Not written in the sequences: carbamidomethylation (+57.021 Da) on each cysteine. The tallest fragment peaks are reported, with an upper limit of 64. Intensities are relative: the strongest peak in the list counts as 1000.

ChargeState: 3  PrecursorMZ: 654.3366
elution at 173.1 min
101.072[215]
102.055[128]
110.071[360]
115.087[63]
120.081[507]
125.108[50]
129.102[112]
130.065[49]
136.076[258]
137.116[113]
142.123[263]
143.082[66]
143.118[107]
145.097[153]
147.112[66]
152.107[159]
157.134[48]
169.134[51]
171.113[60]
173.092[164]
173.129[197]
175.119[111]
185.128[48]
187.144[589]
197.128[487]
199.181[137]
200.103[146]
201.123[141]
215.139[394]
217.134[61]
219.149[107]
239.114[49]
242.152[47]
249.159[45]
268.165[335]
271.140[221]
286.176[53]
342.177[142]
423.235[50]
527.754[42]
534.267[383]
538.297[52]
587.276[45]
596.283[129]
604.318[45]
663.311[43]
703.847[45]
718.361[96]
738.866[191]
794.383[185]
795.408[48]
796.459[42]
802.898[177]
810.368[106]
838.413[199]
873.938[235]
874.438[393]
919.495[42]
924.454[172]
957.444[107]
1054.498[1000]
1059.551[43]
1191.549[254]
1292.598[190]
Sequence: LTAAQALTHPFFEPFRD (99%)
Mods: none | Error: +1.9 ppm | Share of listed intensity explained: 77% | Backbone bonds with an ion: 12 of 16 | Source protein: Mitogen-activated protein kinase 13 (MAPK13, O15264) | Protein's organism: Homo sapiens | Observed mass: 1959.988 Da | Order taken from the database: A6-L7, P14-D17
Matched peaks: imm. Q = 101.072; imm. E = 102.055; imm. H = 110.071; internal AA-CO = 115.087; imm. F = 120.081; internal AA = 143.082; internal TA-CO = 145.097; internal AL-CO = 157.134; internal TA = 173.092; internal AL = 185.128; a2 = 187.144; b2-H2O = 197.128; internal AQ = 200.103; b2 = 215.139; internal TH = 239.114; b3-H2O = 268.165; internal AAQ = 271.140; b3 = 286.176; internal AAQA = 342.177; internal ALTH = 423.235; y8++ = 527.754; y4 = 534.267; b6-H2O = 538.297; y9-H2O++ = 587.276; y9++ = 596.283; y5 = 663.311; y12++ = 738.866; y13-NH3++ = 794.383; y13++ = 802.898; y6 = 810.368; y14++ = 838.413; y15++ = 873.938; y15++ M+1 = 874.438; y16++ = 924.454; y7 = 957.444; y8 = 1054.498; y9 = 1191.549; y10 = 1292.598

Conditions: Source species: Homo sapiens. Recorded for this sample: material: formalin-fixed paraffin-embedded tumor tissue; clinical group: diffuse large B-cell lymphoma; mixed: patient tumor and super-SILAC cell line standard; extract: tryptic peptides, strong anion exchange fractionation. Note that fragmentation was by HCD.